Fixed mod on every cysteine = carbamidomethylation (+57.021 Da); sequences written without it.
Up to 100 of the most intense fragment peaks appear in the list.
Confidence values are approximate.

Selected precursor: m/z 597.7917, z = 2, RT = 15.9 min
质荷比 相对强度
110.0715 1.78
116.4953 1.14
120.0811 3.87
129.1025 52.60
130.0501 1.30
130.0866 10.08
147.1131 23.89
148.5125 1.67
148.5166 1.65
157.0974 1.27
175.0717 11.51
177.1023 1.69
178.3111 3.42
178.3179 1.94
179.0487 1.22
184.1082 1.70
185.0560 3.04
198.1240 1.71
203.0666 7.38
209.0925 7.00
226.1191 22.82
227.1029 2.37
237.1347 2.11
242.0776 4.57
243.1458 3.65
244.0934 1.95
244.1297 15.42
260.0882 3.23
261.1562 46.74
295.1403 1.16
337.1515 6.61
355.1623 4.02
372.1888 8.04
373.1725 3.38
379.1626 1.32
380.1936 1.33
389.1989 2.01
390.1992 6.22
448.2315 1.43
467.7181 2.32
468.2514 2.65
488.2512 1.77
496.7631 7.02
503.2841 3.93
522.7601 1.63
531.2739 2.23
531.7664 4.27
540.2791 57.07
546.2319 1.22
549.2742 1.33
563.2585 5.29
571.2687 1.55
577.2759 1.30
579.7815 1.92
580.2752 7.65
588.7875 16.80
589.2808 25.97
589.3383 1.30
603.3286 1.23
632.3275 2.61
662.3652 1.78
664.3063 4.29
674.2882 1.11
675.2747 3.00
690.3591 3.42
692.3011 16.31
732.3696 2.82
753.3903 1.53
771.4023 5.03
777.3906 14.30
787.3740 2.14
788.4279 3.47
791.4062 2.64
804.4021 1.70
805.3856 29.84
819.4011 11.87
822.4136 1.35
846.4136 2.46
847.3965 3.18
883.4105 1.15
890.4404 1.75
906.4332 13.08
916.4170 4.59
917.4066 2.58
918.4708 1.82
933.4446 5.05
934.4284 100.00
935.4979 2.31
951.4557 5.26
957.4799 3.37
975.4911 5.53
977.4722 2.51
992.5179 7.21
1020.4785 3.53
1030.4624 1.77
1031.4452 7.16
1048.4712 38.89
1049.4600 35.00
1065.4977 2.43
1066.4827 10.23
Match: DSGFREIENK
Est. probability: 99%
Elemental formula: C50H79N15O19
Precursor error: +1.0 ppm
Share of listed intensity explained: 76%
Bond coverage: 9 of 9
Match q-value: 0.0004
Taxon: Homo sapiens
Observed mass: 1193.569 Da
Fragment ions:
m/z 147.1131: y1 +K
m/z 261.1562: y2 +N
m/z 390.1992: y3 +E
m/z 503.2841: y4 +I
m/z 632.3275: y5 +E
m/z 788.4279: y6 +R
m/z 935.4979: y7 +F
m/z 468.2514: y7 2+
m/z 992.5179: y8 +G
m/z 496.7631: y8 2+
m/z 540.2791: y9 2+ +S
m/z 203.0666: b2 +DS
m/z 260.0882: b3 +G
m/z 563.2585: b5 +FR
m/z 692.3011: b6 +E
m/z 805.3856: b7 +I
m/z 934.4284: b8 +E
m/z 467.7181: b8 2+
m/z 1048.4712: b9 +N
m/z 129.1025: y1-H2O
m/z 130.0866: y1-NH3
m/z 243.1458: y2-H2O
m/z 244.1297: y2-NH3
m/z 372.1888: y3-H2O
m/z 373.1725: y3-NH3
m/z 771.4023: y6-NH3
m/z 918.4708: y7-NH3
m/z 975.4911: y8-NH3
m/z 488.2512: y8-NH3 2+
m/z 531.2739: y9-H2O 2+
m/z 531.7664: y9-NH3 2+
m/z 185.0560: b2-H2O
m/z 242.0776: b3-H2O
m/z 546.2319: b5-NH3
m/z 674.2882: b6-H2O
m/z 675.2747: b6-NH3
m/z 787.3740: b7-H2O
m/z 916.4170: b8-H2O
m/z 917.4066: b8-NH3
m/z 1030.4624: b9-H2O
m/z 1031.4452: b9-NH3
m/z 175.0717: a2
m/z 664.3063: a6
m/z 777.3906: a7
m/z 906.4332: a8
m/z 1020.4785: a9
m/z 588.7875: p-H2O 2+
m/z 589.2808: p-NH3 2+
m/z 244.0934: int EN
m/z 448.2315: int SGFR
m/z 120.0811: Imm-F

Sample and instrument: Sample: Homo sapiens. The study asks whether a non-polymerizing form of uromodulin that keeps the external hydrophobic patch (THP+EHP) exists in urine and serum. Uromodulin was immunoprecipitated from human urine (after removing polymerizing THP) or from serum and digested with trypsin or chymotrypsin to map its C terminus by LC-MS/MS with different fragmentation modes. Protease used: chymotrypsin. How were the ions fragmented? By HCD.